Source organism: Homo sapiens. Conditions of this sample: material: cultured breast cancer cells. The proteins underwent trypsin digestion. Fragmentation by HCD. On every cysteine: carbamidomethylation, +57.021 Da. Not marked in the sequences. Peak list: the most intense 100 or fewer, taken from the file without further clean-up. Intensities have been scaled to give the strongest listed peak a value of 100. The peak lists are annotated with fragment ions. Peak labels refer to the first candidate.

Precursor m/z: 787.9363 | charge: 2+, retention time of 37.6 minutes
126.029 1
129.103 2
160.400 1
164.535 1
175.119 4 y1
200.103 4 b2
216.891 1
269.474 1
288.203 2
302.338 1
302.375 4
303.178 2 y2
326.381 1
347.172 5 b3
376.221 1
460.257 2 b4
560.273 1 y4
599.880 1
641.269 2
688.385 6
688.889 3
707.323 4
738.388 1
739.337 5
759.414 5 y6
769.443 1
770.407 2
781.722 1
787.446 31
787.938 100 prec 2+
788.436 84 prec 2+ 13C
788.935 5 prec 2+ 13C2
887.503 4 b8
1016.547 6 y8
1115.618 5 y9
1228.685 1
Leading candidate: AQFLVEKAKQEQR [99%]
Modifications: none; Theoretical neutral mass: 1573.8576 Da; Share of listed intensity explained: 75%; Backbone bonds with an ion: 9 of 12; Protein: Prohibitin-2 (PHB2, Q99623); Protein positions: 210-222; Measured neutral mass: 1573.858 Da; Order taken from the database: A1-Q2, E6-K7, Q10-E11